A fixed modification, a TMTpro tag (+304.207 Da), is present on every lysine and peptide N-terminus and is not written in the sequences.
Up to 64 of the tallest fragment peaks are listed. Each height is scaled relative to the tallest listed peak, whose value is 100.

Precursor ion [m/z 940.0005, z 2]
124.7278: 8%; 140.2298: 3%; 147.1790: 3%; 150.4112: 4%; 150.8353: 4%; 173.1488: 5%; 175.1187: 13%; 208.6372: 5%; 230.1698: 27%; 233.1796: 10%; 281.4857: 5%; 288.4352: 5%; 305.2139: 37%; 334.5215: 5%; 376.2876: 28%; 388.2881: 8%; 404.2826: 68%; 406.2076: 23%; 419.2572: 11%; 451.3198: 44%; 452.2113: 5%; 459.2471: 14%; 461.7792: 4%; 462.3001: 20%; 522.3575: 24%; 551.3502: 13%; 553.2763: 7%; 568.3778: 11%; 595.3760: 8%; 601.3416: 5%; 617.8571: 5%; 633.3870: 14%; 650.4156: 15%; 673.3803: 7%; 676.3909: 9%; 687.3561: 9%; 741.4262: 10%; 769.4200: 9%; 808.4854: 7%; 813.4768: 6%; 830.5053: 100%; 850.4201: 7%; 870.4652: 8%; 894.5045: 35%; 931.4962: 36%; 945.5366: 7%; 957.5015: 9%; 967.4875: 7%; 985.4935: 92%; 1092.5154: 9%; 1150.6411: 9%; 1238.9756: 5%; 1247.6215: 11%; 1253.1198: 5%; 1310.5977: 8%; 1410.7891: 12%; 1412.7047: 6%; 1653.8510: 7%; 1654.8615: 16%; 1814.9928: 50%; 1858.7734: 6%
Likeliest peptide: VFW[Dioxidation]TDPM[Oxidation]QAK
Estimated confidence: 60%
Competing matches: VFW[Dioxidation]TDP[Oxidation]MQAK - 30%
Protein: Low-density lipoprotein receptor-related protein 2 (Lrp2, A2ARV4)
Organism: Mus musculus
Observed mass: 1877.986 Da
Fragment ions, taking the likeliest candidate: 830.5053 [y5-64] | 985.4935 [b5] | 404.2826 [b1] | 451.3198 [y1] | 305.2139 [whole tag] | 894.5045 [y5] | 376.2876 [a1] | 522.3575 [y2] | 650.4156 [y3] | 633.3870 [y3-17] | 551.3502 [b2] | 741.4262 [a3] | 957.5015 [a5] | 769.4200 [b3] | 870.4652 [b4] | 967.4875 [b5-18] | 945.5366 [y6-64]

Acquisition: Origin (species): Mus musculus. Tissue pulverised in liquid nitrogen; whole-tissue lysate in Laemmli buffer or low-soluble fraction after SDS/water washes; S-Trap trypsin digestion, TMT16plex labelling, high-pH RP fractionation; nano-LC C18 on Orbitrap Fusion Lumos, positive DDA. Experimental condition: strain: C57BL/6J; genotype: wild type; mixed in run: ages 6, 15, 24 and 30 months. Cleaved with trypsin. Instrument of acquisition: Orbitrap Fusion Lumos.